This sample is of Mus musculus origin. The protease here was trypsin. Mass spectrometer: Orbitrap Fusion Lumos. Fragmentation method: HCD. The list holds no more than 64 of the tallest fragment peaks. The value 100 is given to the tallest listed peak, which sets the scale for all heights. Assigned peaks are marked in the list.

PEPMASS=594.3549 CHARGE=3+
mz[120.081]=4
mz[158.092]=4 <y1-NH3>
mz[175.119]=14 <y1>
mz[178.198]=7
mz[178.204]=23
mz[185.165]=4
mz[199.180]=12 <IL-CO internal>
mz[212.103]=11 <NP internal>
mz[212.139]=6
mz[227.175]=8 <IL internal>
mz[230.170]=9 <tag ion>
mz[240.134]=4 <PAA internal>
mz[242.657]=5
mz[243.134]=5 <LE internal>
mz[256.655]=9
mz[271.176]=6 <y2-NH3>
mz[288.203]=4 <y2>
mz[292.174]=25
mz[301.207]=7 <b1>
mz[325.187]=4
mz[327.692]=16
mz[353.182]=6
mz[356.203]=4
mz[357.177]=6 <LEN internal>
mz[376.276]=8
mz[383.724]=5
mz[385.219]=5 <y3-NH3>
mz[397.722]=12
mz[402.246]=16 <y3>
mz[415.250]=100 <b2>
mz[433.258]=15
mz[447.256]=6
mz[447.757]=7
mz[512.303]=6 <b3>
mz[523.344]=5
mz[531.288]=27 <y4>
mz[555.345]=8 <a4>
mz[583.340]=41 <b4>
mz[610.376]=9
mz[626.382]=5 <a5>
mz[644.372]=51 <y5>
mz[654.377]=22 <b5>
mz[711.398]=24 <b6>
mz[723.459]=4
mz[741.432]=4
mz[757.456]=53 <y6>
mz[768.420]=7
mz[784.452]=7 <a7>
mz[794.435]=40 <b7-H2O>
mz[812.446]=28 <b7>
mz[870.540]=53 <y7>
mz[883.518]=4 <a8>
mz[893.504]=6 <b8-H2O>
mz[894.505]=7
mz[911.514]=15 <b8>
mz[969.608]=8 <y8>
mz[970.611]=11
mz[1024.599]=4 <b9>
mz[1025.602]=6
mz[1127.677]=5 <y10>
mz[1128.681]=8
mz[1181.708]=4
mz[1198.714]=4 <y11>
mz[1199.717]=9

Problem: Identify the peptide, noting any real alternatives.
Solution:
1. (tmt)-ANPAAGTVILLENLR: 0.99

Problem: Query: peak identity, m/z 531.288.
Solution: The peak at m/z 531.288 is assigned to y4, which represents the last 4 residues (ENLR), charge 1+.

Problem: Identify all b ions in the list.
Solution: b1, b2, b3, b4, b5, b6, b7, b8 and b9.

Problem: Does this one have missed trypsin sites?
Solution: No missed cleavages.

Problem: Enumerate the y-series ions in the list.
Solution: y1, y2, y3, y4, y5, y6, y7, y8, y10 and y11.